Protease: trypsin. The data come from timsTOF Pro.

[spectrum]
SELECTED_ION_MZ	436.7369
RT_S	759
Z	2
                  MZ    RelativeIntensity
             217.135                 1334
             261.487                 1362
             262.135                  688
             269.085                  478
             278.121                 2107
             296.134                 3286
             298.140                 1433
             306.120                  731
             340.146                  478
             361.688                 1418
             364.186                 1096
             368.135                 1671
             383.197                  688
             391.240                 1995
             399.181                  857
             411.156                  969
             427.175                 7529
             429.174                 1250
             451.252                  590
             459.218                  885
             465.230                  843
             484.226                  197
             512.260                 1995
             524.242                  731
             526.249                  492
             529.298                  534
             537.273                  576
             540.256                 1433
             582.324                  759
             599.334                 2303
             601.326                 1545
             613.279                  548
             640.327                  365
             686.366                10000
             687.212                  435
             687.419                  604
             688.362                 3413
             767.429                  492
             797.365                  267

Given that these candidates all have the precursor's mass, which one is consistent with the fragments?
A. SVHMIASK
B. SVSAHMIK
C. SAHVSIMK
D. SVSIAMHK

Option: B; peptide: SVSAHMIK. How many b and y ions does each candidate match? 1 for A, 4 for B, 2 for C and 2 for D.

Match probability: 98%
Annotated peaks: y3 +MIK at 391.24, y5 +AH at 599.33, y6 +S at 686.37, b6 at 613.28, y7-H2O at 767.43, b6-H2O²⁺ at 298.14, int. SAH at 296.13, int. AHM at 340.15, int. SAHM at 427.18